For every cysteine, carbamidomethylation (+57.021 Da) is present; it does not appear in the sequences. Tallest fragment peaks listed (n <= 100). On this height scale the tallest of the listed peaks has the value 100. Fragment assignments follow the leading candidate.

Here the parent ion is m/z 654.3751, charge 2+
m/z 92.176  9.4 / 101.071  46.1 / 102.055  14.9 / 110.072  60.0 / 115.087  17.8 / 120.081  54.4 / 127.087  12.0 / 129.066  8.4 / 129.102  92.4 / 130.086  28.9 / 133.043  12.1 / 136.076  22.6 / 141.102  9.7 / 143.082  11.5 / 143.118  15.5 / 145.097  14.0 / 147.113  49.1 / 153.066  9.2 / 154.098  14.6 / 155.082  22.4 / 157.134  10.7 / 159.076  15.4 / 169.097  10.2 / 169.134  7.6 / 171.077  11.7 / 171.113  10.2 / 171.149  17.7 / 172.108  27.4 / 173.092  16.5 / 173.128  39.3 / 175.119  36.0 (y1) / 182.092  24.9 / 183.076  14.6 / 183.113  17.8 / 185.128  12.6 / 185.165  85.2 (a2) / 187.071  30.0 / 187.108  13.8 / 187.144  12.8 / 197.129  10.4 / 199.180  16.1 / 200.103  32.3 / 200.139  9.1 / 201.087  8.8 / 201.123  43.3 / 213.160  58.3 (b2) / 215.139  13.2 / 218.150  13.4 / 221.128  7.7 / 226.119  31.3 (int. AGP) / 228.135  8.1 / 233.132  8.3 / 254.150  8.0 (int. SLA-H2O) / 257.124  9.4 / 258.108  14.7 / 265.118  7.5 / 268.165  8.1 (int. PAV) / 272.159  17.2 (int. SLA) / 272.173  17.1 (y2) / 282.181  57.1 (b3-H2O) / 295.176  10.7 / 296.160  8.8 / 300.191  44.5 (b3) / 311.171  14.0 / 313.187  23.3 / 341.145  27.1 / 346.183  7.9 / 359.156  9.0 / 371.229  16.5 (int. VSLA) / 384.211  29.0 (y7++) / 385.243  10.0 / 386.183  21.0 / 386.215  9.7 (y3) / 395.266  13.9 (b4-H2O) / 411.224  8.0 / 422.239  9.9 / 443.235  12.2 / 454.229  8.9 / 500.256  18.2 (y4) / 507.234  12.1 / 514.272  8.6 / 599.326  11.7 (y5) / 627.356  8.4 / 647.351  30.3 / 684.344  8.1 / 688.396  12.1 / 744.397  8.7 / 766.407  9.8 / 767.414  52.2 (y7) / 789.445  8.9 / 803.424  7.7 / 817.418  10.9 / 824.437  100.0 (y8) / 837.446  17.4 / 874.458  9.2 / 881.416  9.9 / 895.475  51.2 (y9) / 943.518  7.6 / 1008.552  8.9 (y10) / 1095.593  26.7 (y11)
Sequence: IVSLAGPAVNNPR
Match confidence: confident
Mods: none
Chemical formula: C57H98N18O17
Calculated mass: 1306.7357 Da
Mass error: -0.1 ppm
Matched intensity: 34%
Bonds covered: 10 of 12
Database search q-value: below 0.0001
Species: Aliivibrio salmonicida
Apparently also in the isolation window: TFHIGGAASTAAADNSIQVK, charge 3, m/z 653.67; its peaks: y1 147.113, b3 386.183, b7 684.344, y6 688.396, y7 803.424, y8 874.458

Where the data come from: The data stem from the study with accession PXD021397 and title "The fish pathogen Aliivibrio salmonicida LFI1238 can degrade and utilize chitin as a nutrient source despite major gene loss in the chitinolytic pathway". Taxon: Aliivibrio salmonicida LFI1238. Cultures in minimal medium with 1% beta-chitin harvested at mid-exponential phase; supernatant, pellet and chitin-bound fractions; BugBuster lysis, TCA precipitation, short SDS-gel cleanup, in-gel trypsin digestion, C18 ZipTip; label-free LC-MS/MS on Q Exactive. Recorded for this sample: strain: LFI1238; medium: minimal medium with 1% beta-chitin as sole carbon source; time: mid-exponential phase. The protease here was trypsin. The fragmentation method was HCD, and the measurements were made on Q Exactive.